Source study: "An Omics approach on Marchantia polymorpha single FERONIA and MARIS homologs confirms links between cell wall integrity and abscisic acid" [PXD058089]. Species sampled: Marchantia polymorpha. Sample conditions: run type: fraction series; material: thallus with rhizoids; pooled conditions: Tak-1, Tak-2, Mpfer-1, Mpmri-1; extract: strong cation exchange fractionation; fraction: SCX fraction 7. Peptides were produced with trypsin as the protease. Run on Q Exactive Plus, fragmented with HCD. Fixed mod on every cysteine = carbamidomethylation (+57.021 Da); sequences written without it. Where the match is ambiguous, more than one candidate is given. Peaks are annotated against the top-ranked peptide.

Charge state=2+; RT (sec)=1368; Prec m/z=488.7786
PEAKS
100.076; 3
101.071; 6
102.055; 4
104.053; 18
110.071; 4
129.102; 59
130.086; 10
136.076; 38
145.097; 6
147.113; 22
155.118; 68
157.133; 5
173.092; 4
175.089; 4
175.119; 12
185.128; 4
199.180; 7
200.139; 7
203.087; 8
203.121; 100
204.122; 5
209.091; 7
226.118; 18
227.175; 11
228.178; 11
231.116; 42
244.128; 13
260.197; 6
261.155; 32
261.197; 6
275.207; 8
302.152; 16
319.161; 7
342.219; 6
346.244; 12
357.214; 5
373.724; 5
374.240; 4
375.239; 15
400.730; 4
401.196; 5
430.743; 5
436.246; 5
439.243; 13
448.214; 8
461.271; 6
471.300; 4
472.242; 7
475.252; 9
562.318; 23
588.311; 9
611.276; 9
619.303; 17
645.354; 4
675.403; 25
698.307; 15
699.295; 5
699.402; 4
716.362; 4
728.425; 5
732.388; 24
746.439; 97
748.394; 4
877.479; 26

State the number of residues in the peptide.
Its length is 9 residues.

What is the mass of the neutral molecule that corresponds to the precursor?
975.543 Da, where the mass equals 2 times (m/z − 1.00728).

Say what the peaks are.
m/z 147.11: y1
m/z 275.21: y2
m/z 346.24: y3
m/z 461.27: y4
m/z 562.32: y5
m/z 675.40: y6
m/z 746.44: y7
m/z 373.72: y7^2+
m/z 877.48: y8
m/z 439.24: y8^2+
m/z 231.12: b2
m/z 302.15: b3
m/z 129.10: y1-H2O
m/z 130.09: y1-NH3
m/z 728.43: y7-H2O
m/z 203.12: a2
m/z 157.13: internal-AL-CO
m/z 185.13: internal-AL
m/z 200.14: internal-AK
m/z 104.05: M immonium
m/z 204.12: a2 isotope

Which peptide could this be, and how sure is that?
VMALTDAKK
Estimated confidence: confident

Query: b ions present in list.
b2 and b3.

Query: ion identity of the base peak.
m/z 203.121 is identified as a2, representing the first 2 residues (VM), charge 1+, minus CO.

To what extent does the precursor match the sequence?
Calculation gives m/z 488.7784, hence an error of +0.4 ppm.